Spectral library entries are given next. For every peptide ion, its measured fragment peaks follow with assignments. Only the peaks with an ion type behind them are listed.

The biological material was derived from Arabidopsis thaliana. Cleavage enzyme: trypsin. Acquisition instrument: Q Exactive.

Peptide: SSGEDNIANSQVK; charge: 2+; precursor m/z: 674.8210
-----
157.0605 = 10 b2-H2O+
175.0708 = 5 b2+
186.0870 = 5 int. AN
187.0714 = 11 int. GE
214.0812 = 8 b3-H2O+
228.1321 = 6 int. NI
246.1808 = 5 y2+
302.0979 = 7 int. GED
315.1660 = 10 y6-NH3++
374.2414 = 9 y3+
461.2710 = 14 y4+
575.3135 = 18 y5+
646.3500 = 100 y6+
759.4376 = 15 y7+
988.5035 = 35 y9+
1117.5529 = 19 y10+
1174.5778 = 12 y11+
-----
Reliability: 99%

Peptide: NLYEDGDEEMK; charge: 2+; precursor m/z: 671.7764
-----
147.1118 = 5 y1+
200.1392 = 77 a2+
228.1337 = 24 b2+
265.1168 = 4 int. YE-CO
278.1513 = 6 y2+
293.1120 = 5 int. YE
373.1825 = 3 b3-H2O+
374.1654 = 4 b3-NH3+
389.1839 = 5 y3-H2O+
391.1982 = 14 b3+
407.1935 = 5 y3+
536.2339 = 8 y4+
708.2859 = 17 y6+
934.3335 = 10 y8-H2O+
952.3513 = 46 y8+
1115.4156 = 100 y9+
-----
Reliability: 99%

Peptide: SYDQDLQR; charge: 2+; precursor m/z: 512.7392
-----
158.0911 = 1 y1-NH3+
175.1184 = 7 y1+
223.1072 = 87 a2+
244.0919 = 4 int. DQ
251.1013 = 12 b2+
279.0959 = 4 int. YD
286.1493 = 4 y2-NH3+
303.1766 = 5 y2+
359.1166 = 3 int. DQD
366.1281 = 4 b3+
416.2616 = 13 y3+
531.2889 = 19 y4+
642.3231 = 10 y5-NH3+
659.3491 = 31 y5+
757.3472 = 8 y6-NH3+
774.3715 = 100 y6+
-----
Reliability: 99%

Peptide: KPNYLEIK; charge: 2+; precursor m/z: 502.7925
-----
147.1120 = 55 y1+
212.1017 = 8 int. PN
226.1543 = 9 b2+
260.1953 = 61 y2+
322.1877 = 8 b3-H2O+
375.1646 = 14 int. PNY
438.7423 = 29 y7++
493.7815 = 11 precursor-H2O++
494.2787 = 30 precursor-NH3++
616.3458 = 13 b5+
617.2877 = 33 int. PNYLE
647.3740 = 56 y5-H2O+
648.3574 = 10 y5-NH3+
665.3815 = 12 y5+
727.3719 = 15 b6-H2O+
730.3757 = 11 int. PNYLEI
745.3824 = 79 b6+
779.4217 = 15 y6+
858.4625 = 29 b7+
876.4762 = 100 y7+
-----
Reliability: 99%

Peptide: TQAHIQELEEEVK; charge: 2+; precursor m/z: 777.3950
-----
147.1125 = 34 y1+
209.1019 = 20 int. AH
230.1130 = 43 b2+
246.1791 = 47 y2+
259.0906 = 17 int. EE
301.1488 = 20 b3+
357.2114 = 16 y3-H2O+
410.2112 = 25 a4+
438.2086 = 80 b4+
504.2622 = 28 y4+
523.2949 = 24 a5+
525.7590 = 20 b9++
551.2955 = 54 b5+
590.2775 = 22 b10++
627.3184 = 98 y10++
633.3013 = 22 y5+
654.7979 = 12 b11++
662.8371 = 79 y11++
679.3481 = 15 b6+
746.3847 = 29 y6+
768.3809 = 69 precursor-H2O++
808.3829 = 31 b7+
875.4243 = 35 y7+
921.4765 = 44 b8+
986.4605 = 29 y8-NH3+
1003.4875 = 100 y8+
1050.5084 = 32 b9+
1116.5771 = 100 y9+
1179.5427 = 33 b10+
1253.6182 = 50 y10+
1280.5966 = 27 a11+
1308.5936 = 75 b11+
1324.6766 = 66 y11+
1407.6602 = 33 b12+
-----
Reliability: 99%

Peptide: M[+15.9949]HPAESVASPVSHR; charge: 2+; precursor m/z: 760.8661
-----
175.1181 = 9 y1+
221.1024 = 21 b2-CH4SO+
257.1050 = 6 a2+
267.0873 = 2 b2-H2O+
285.1000 = 34 b2+
453.1909 = 2 b4+
582.2290 = 5 b5+
595.3294 = 5 y5+
618.8176 = 18 y12++
678.3442 = 3 y13-H2O++
682.3651 = 4 y6+
687.3475 = 3 y13++
753.4000 = 10 y7+
939.4988 = 18 y9+
1068.5465 = 6 y10+
1139.5758 = 4 y11+
1236.6266 = 100 y12+
-----
Reliability: 99%